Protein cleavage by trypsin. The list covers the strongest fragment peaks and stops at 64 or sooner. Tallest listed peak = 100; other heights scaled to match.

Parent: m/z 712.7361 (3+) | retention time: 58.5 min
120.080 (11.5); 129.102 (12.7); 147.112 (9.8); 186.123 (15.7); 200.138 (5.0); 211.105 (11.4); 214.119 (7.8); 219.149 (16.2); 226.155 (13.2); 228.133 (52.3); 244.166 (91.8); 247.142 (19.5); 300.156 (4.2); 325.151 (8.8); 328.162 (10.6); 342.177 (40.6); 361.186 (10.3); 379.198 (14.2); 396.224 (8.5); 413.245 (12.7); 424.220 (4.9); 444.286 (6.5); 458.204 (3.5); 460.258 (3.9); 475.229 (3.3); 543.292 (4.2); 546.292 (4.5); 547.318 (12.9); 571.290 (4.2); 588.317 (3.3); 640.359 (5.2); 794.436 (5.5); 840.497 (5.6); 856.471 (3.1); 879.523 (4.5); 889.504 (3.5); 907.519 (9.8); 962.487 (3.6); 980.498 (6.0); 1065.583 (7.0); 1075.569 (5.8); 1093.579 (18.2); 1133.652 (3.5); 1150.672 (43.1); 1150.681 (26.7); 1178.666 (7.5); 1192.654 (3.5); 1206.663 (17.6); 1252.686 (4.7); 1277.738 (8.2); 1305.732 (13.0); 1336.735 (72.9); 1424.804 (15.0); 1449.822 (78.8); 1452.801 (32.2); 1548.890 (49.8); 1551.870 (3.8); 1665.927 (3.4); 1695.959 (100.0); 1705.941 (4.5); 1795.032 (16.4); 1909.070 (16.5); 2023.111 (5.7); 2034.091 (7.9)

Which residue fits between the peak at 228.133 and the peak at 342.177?
Between the peaks lies a gap of 114.044, matching asparagine (N), for which the residue mass is 114.043.

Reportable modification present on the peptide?
No.

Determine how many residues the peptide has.
19 residues in total.

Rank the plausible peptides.
LNNVFVIGEPGRPWISLPK
Reliability: secure, 99%

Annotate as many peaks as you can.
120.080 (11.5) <F immonium>; 129.102 (12.7) <y(1)-18>; 147.112 (9.8) <y(1)>; 186.123 (15.7) <internal NV-28>; 200.138 (5.0) <a(2)>; 211.105 (11.4) <b(2)-17>; 214.119 (7.8) <internal NV>; 219.149 (16.2) <internal VF-28>; 226.155 (13.2) <y(2)-18>; 228.133 (52.3) <b(2)>; 244.166 (91.8) <y(2)>; 247.142 (19.5) <internal VF>; 300.156 (4.2) <internal IGE>; 325.151 (8.8) <b(3)-17>; 328.162 (10.6) <internal NNV>; 342.177 (40.6) <b(3)>; 361.186 (10.3) <internal NVF>; 379.198 (14.2) <n/a>; 396.224 (8.5) <n/a>; 413.245 (12.7) <n/a>; 424.220 (4.9) <b(4)-17>; 444.286 (6.5) <y(4)>; 458.204 (3.5) <n/a>; 460.258 (3.9) <internal NVFV>; 475.229 (3.3) <internal NNVF>; 543.292 (4.2) <n/a>; 546.292 (4.5) <n/a>; 547.318 (12.9) <n/a>; 571.290 (4.2) <b(5)-17>; 588.317 (3.3) <b(5)>; 640.359 (5.2) <y(11)^2+>; 794.436 (5.5) <n/a>; 840.497 (5.6) <y(7)>; 856.471 (3.1) <n/a>; 879.523 (4.5) <n/a>; 889.504 (3.5) <y(16)-17^2+>; 907.519 (9.8) <n/a>; 962.487 (3.6) <n/a>; 980.498 (6.0) <n/a>; 1065.583 (7.0) <b(10)-18>; 1075.569 (5.8) <n/a>; 1093.579 (18.2) <n/a>; 1133.652 (3.5) <y(10)-17>; 1150.672 (43.1) <y(10)>; 1150.681 (26.7) <n/a>; 1178.666 (7.5) <n/a>; 1192.654 (3.5) <n/a>; 1206.663 (17.6) <n/a>; 1252.686 (4.7) <n/a>; 1277.738 (8.2) <n/a>; 1305.732 (13.0) <n/a>; 1336.735 (72.9) <y(12)>; 1424.804 (15.0) <n/a>; 1449.822 (78.8) <y(13)>; 1452.801 (32.2) <n/a>; 1548.890 (49.8) <y(14)>; 1551.870 (3.8) <n/a>; 1665.927 (3.4) <n/a>; 1695.959 (100.0) <y(15)>; 1705.941 (4.5) <n/a>; 1795.032 (16.4) <y(16)>; 1909.070 (16.5) <y(17)>; 2023.111 (5.7) <y(18)>; 2034.091 (7.9) <n/a>

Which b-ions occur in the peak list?
b2, b3 and b5.

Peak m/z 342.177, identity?
The peak at m/z 342.177 is assigned to b(3), which represents the first 3 residues (LNN), charge 1+.

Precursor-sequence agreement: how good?
From the calculated m/z, 712.7370, an error of -1.3 ppm follows.